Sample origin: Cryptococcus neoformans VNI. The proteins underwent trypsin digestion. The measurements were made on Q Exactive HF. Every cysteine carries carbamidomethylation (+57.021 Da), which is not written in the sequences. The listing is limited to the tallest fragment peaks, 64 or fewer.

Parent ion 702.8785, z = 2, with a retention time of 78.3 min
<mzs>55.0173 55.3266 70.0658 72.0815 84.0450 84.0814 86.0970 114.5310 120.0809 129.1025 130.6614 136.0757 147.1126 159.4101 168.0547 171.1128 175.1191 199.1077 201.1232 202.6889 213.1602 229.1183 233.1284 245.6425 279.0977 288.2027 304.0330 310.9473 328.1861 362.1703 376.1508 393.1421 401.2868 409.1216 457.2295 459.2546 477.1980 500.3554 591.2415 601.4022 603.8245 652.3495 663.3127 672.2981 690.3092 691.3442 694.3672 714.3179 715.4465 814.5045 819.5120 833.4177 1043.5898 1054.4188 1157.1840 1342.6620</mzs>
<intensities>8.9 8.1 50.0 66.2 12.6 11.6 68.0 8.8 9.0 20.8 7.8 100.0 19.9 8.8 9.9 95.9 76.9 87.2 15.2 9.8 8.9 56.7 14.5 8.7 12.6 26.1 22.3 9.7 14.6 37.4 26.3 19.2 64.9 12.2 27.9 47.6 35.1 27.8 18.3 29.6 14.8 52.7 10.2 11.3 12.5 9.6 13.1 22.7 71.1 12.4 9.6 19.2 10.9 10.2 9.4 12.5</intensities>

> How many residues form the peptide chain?
Number of residues: 12.

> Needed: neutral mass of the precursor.
The expression (m/z − 1.00728) × 2 evaluates to 1403.742 Da.

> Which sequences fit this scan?
TPYDNVNTVLIR - 0.99

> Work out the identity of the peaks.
[(175.1191, "y1"), (288.2027, "y2"), (401.2868, "y3"), (500.3554, "y4"), (601.4022, "y5"), (715.4465, "y6"), (1043.5898, "y9"), (603.8245, "y10++"), (652.3495, "y11++"), (199.1077, "b2"), (362.1703, "b3"), (477.1980, "b4"), (591.2415, "b5"), (690.3092, "b6"), (672.2981, "b6-H2O"), (171.1128, "a2"), (694.3672, "precursor-NH3++"), (201.1232, "internal TV"), (213.1602, "internal VL"), (279.0977, "internal YD"), (376.1508, "internal PYD"), (393.1421, "internal YDN"), (70.0658, "immonium P"), (72.0815, "immonium V"), (86.0970, "immonium L/I"), (136.0757, "immonium Y")]

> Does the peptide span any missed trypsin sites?
No.